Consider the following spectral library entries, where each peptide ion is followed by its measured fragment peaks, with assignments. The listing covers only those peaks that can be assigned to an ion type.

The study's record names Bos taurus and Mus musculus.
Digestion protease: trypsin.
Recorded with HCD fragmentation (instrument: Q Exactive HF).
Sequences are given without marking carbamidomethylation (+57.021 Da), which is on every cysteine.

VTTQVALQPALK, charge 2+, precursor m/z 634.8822
101.071	178	immonium Q
129.102	158	y1-H2O
130.086	116	y1-NH3
147.113	230	y1
173.128	225	a2
183.113	150	b2-H2O
201.123	237	b2
260.197	115	y2
282.181	135	internal PAL
284.161	150	b3-H2O
311.173	64	internal TQV-H2O
313.149	66	internal TTQ-H2O
313.187	72	internal ALQ
329.182	85	internal TQV
331.161	79	internal TTQ
428.287	999	y4
430.227	70	b4
539.321	171	y5-NH3
556.344	73	y5
669.432	200	y6
740.466	480	y7
839.535	369	y8
950.563	88	y9-NH3
967.590	55	y9
1068.638	65	y10
Match confidence: 99%

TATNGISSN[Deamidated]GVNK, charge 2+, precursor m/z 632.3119
129.102	564	y1-H2O
130.087	158	y1-NH3
145.097	801	a2
147.113	456	y1
173.092	755	b2
240.134	209	internal GIS-H2O
244.128	138	y2-NH3
258.145	258	internal GIS
261.155	387	y2
274.139	81	b3
371.154	82	b4-NH3
386.204	612	internal TNGI
417.246	346	y4
428.178	105	b5-NH3
515.248	272	y5-NH3
619.307	217	y6
706.336	999	y7
819.425	173	y8
876.440	476	y9
990.474	146	y10
991.470	164	y10 isotope
Match confidence: 95%